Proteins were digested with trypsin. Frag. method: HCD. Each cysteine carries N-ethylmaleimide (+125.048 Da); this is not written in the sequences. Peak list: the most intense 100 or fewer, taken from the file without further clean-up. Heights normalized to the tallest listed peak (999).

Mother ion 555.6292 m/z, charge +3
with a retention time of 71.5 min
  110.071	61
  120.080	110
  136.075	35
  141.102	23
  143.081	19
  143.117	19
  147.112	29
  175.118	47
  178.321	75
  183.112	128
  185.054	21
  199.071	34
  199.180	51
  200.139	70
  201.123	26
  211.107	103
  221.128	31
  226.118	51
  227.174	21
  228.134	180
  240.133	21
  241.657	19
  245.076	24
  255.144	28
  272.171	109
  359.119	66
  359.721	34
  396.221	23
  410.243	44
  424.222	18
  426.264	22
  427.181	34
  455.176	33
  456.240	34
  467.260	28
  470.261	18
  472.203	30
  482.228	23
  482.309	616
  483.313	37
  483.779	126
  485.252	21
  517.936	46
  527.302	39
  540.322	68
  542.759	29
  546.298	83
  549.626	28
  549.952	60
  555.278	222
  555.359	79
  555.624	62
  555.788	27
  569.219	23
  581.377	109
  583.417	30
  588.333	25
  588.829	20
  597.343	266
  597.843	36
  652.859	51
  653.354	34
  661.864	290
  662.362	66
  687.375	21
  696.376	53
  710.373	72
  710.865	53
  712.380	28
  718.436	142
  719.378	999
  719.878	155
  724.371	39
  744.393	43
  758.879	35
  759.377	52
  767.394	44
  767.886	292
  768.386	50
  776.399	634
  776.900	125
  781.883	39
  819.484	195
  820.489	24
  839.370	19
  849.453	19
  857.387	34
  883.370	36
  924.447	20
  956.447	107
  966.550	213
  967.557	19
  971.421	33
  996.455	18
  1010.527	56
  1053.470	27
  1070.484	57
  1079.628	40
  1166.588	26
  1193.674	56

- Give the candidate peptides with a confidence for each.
  LNDENLFTHVPIPR, very strong

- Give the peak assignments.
  110.071 Imm-H, 120.080 Imm-F, 175.118 y1, 200.139 a2, 211.107 b2-NH3, 228.134 b2, 241.657 y4^2, 245.076 int(DE), 255.144 y2-NH3, 272.171 y2, 359.119 int(NDE), 359.721 y6^2, 410.243 y7^2, 455.176 b4-NH3, 472.203 b4, 482.309 y4, 483.313 y4 iso1, 483.779 y8^2, 485.252 int(FTHV), 517.936 y13^3, 540.322 y9^2, 542.759 b9^2, 549.626 precursor-H2O^3, 549.952 precursor-NH3^3, 569.219 b5-NH3, 581.377 y5, 588.333 y10-H2O^2, 597.343 y10^2, 597.843 y10^2 iso1, 652.859 y11-H2O^2, 661.864 y11^2, 662.362 y11^2 iso1, 710.373 y12-H2O^2, 710.865 y12-NH3^2, 718.436 y6, 719.378 y12^2, 719.878 y12^2 iso1, 767.394 y13-H2O^2, 767.886 y13-NH3^2, 768.386 y13-NH3^2 iso1, 776.399 y13^2, 776.900 y13^2 iso1, 819.484 y7, 820.489 y7 iso1, 966.550 y8, 967.557 y8 iso1, 1079.628 y9, 1193.674 y10